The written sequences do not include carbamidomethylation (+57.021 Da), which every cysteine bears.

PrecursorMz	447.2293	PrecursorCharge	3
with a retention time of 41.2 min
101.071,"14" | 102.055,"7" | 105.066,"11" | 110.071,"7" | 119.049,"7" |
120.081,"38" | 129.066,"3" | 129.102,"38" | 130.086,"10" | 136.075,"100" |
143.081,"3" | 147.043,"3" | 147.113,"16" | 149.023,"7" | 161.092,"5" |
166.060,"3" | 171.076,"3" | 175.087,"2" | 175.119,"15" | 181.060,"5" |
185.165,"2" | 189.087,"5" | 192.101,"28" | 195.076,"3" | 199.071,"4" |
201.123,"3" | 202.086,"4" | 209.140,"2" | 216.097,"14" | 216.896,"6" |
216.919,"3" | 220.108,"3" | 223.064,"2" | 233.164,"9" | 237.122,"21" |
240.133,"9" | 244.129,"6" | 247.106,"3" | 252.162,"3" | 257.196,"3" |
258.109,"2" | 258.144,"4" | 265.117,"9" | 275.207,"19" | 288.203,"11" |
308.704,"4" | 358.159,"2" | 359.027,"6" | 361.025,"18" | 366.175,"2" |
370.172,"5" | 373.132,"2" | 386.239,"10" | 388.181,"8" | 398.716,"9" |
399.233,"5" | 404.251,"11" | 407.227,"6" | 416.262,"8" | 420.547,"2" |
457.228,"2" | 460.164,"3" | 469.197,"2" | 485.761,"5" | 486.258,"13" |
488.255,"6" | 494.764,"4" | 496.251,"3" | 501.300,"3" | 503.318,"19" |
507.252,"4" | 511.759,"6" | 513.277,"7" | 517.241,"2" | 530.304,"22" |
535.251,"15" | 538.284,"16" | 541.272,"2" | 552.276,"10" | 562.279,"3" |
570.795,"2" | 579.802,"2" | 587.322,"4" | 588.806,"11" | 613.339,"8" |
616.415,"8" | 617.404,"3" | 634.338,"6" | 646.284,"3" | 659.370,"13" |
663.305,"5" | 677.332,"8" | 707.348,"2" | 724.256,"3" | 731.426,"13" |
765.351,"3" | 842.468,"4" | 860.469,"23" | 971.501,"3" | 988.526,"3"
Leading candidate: YTSQEDLVEKK
Chance of being right: 0.99
Modifications: none
Molecular formula: C58H94N14O22
Theoretical neutral mass: 1338.6667 Da
Error: -0.5 ppm
Intensity explained: 47%
Cleavages seen: 10 of 10
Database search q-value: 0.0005
Observed mass: 1338.666 Da
Cleavage: one end was not made by the enzyme
Residues whose order the peaks leave open: none
Assignments: 101.071 is immonium Q; 102.055 is immonium E; 129.102 is y1-H2O; 130.086 is y1-NH3; 136.075 is immonium Y; 147.113 is y1; 237.122 is a2; 247.106 is b2-H2O; 252.162 is y4 2+; 257.196 is y2-H2O; 265.117 is b2; 275.207 is y2; 308.704 is y5 2+; 358.159 is internal EDL; 373.132 is internal QED; 386.239 is y3-H2O; 404.251 is y3; 457.228 is internal EDLV; 460.164 is internal SQED; 485.761 is y8-H2O 2+; 486.258 is y8-NH3 2+; 494.764 is y8 2+; 503.318 is y4; 538.284 is y9 2+; 579.802 is y10-H2O 2+; 588.806 is y10 2+; 731.426 is y6; 842.468 is y7-H2O; 860.469 is y7; 971.501 is y8-NH3; 988.526 is y8

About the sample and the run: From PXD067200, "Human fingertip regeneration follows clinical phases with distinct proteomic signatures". Species of origin: Homo sapiens. Conditions of this sample: material: wound fluid; clinical group: fingertip amputation wound; treatment: silicone finger cap. The digestion used trypsin. Spectrometer: Q Exactive HF.